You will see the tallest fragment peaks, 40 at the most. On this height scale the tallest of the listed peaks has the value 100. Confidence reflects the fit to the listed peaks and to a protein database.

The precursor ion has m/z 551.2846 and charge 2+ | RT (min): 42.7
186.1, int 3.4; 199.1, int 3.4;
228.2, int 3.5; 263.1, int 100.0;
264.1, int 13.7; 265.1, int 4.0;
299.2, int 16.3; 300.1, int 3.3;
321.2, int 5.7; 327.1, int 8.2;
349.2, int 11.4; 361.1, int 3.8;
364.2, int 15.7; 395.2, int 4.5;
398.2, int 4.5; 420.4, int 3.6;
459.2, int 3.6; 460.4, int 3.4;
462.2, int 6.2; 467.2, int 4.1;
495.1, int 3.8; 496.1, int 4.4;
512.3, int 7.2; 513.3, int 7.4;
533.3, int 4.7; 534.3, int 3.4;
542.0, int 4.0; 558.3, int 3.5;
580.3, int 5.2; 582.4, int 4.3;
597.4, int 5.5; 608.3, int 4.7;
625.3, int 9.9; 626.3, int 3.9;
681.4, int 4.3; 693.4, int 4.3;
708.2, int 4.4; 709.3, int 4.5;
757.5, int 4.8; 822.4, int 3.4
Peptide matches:
#1 YYANILTPF [99%]
Modified residues: none; Elemental formula: C55H76N10O14; Theoretical neutral mass: 1100.5542 Da; Mass error: +0.4 ppm; Explained intensity: 59%; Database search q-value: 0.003; Measured neutral mass: 1100.555 Da; Peptide ends: one end was not made by the enzyme; Stretches of unproven order: P8-F9
Identified fragments: 263.1 -> y2+ +PF, 364.2 -> y3+ +T, 327.1 -> b2+ +YY, 398.2 -> b3+ +A, 512.3 -> b4+ +N, 625.3 -> b5+ +I, 757.5 -> y7-H2O+, 495.1 -> b4-NH3+, 608.3 -> b5-NH3+, 822.4 -> b7-NH3+, 299.2 -> a2+, 597.4 -> a5+, 626.3 -> b5+ isotope

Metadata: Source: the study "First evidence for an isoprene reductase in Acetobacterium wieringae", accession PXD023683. Experimental condition: organism: enrichment culture (Acetobacterium wieringae and Comamonas sp.); material: cells; medium: H2/bicarbonate minimal medium; treatment: isoprene; time: 10 days. The proteins underwent trypsin digestion. The mass spectrometer used was Orbitrap Fusion Lumos, with HCD as the fragmentation method. Fragment m/z values are accurate only to about 0.5.